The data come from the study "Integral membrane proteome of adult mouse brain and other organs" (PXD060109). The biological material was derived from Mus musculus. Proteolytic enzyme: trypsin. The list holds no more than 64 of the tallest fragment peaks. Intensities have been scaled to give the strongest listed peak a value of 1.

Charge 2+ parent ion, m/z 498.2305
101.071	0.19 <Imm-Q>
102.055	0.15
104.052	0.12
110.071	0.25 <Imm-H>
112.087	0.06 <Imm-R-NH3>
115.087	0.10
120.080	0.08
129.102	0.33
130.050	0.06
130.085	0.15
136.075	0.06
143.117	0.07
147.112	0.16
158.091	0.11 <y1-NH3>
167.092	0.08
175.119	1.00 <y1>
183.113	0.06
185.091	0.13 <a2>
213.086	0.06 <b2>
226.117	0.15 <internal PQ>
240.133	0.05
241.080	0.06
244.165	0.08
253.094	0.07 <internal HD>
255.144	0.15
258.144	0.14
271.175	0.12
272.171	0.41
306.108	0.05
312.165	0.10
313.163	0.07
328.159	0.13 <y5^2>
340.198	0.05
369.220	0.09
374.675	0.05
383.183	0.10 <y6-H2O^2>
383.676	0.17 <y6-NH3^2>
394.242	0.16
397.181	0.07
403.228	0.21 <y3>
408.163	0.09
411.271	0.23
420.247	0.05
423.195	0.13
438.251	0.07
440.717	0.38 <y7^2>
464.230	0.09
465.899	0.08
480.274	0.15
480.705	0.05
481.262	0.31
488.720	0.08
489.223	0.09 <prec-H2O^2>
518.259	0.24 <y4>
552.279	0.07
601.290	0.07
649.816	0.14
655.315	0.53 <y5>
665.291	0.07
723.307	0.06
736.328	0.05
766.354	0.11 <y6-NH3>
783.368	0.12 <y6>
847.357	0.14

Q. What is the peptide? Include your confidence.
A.
1) DPQHDLDR | almost certain, 99%

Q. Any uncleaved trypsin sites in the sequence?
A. None were missed.

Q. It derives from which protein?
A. Cytochrome b-c1 complex subunit Rieske, mitochondrial (Uqcrfs1, Q9CR68), residues 197 to 204.

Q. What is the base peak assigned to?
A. The ion y1 accounts for m/z 175.119: the last residue (R), charge 1+.